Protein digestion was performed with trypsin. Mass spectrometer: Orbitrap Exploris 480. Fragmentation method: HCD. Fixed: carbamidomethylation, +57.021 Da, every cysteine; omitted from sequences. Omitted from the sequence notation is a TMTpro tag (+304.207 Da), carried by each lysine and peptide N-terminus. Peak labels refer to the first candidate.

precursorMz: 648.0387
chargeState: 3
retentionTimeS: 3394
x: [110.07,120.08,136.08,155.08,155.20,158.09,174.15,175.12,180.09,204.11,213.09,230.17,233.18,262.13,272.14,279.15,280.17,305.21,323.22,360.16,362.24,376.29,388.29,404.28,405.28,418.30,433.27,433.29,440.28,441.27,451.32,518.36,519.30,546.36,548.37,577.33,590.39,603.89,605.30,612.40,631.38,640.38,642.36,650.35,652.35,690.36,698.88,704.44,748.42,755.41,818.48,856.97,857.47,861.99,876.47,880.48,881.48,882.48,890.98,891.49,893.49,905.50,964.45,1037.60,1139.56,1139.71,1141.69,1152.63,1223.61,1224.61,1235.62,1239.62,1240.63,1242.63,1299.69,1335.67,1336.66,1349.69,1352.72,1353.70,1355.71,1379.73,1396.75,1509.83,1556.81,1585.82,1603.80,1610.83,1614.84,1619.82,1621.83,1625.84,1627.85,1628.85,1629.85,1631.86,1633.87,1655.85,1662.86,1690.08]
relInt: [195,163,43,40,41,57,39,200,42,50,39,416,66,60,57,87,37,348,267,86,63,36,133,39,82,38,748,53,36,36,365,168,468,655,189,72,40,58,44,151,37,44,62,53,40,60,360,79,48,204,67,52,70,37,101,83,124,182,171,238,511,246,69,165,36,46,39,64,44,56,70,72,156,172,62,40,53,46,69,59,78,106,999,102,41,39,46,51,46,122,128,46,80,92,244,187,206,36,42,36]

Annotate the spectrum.
y1 +K = 451.32, y6 = 1037.60, y6 2+ = 519.30, y7 +D = 1152.63, y8 +F = 1299.69, y8 2+ = 650.35, y9 +P = 1396.75, y9 2+ = 698.88, y10 +I = 1509.83, b1 +Q = 433.27, b2 +I = 546.36, b5 +PFD = 905.50, y2-NH3 = 590.39, y3-NH3 = 704.44, y4-NH3 = 818.48, y9-NH3 = 1379.73, y9-NH3 2+ = 690.36, a1 = 405.28, a2 = 518.36, parent-NH3 3+ = 642.36, int(PFD) = 360.16, F immonium = 120.08, tag ion = 305.21

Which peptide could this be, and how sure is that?
QIPFDTTNNRK - 0.99

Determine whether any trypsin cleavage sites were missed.
The missed-cleavage count is 1, with no cut after R10.

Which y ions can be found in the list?
y1, y6, y7, y8, y9 and y10.

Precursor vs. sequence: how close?
The theoretical value, m/z 648.0382, yields a relative error of +0.7 ppm.

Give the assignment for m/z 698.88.
The annotation at m/z 698.88 is y9 2+, which stands for the last 9 residues (PFDTTNNRK), charge 2+.